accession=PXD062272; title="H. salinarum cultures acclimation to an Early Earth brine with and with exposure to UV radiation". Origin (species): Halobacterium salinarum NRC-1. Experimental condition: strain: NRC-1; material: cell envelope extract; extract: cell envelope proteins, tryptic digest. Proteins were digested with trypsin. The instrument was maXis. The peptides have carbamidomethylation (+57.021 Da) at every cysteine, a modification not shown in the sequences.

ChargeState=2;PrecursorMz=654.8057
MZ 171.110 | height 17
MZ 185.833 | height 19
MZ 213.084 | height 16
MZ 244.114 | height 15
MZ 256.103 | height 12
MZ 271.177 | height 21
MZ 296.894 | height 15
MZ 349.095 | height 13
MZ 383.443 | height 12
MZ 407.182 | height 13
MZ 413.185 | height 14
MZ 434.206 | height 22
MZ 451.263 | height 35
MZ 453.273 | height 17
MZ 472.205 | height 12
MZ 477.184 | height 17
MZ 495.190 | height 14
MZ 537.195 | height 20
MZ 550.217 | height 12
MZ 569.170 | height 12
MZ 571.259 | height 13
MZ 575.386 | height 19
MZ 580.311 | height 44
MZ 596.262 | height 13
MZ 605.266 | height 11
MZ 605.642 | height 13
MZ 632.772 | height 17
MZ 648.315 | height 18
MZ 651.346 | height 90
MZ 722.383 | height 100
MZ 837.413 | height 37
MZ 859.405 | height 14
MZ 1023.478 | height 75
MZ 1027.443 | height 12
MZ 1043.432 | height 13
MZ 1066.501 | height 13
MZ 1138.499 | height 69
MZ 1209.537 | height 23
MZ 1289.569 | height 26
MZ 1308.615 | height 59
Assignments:
171.110  b(2)
271.177  y(2)-17
451.263  y(3)
472.205  b(5)
580.311  y(4)
596.262  y(11)-18^2
605.266  y(11)^2
651.346  y(5)
722.383  y(6)
837.413  y(7)
1023.478  y(9)
1138.499  y(10)
1209.537  y(11)
1308.615  prec
Possible peptides: {"VADGEDAAEYIR": "near certain"}
Mods: none
Molecular formula: C55H85N15O22
Intensity explained: 60%
Cleavages seen: 8 of 11
Measured neutral mass: 1307.597 Da
Order taken from the database: G4-E5, Y10-R12